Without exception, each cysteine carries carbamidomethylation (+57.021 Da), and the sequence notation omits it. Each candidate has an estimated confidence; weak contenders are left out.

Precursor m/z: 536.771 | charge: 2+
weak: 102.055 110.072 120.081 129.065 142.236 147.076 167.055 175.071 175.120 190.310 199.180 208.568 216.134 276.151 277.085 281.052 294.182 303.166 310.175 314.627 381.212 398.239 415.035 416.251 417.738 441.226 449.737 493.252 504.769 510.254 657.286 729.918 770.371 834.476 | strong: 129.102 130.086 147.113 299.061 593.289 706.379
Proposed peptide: SSKIM[Oxidation]ESFK (99%)
Mods: oxidation on M5; Chemical formula: C46H77N11O16S; Theoretical neutral mass: 1071.5270 Da; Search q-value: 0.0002; Precursor neutral mass: 1071.527 Da; Order not shown by the fragments: none
Peaks accounted for: 102.055 immonium E, 120.081 immonium F, 129.102 y1-H2O, 130.086 y1-NH3, 147.076 a2, 147.113 y1, 175.071 b2, 294.182 y2, 303.166 b3, 381.212 y3, 398.239 b4-H2O, 416.251 b4, 417.738 y7-CH4SO^2, 441.226 y7-NH3^2, 449.737 y7^2, 493.252 y8^2, 504.769 p-CH4SO^2, 510.254 y4, 593.289 y5-CH4SO, 657.286 y5, 706.379 y6-CH4SO, 770.371 y6

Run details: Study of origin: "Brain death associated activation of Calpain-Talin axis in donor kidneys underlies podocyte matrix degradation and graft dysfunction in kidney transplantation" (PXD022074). The sample originates from Homo sapiens. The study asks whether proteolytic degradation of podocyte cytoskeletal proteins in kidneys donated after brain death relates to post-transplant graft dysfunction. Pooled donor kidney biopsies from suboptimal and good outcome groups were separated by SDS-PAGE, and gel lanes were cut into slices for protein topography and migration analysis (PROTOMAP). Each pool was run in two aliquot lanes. Conditions of this sample: run type: fraction series; material: kidney cortex biopsy, pooled; fraction: gel slice 08. Cleavage enzyme: trypsin. Data were collected on Q Exactive HF.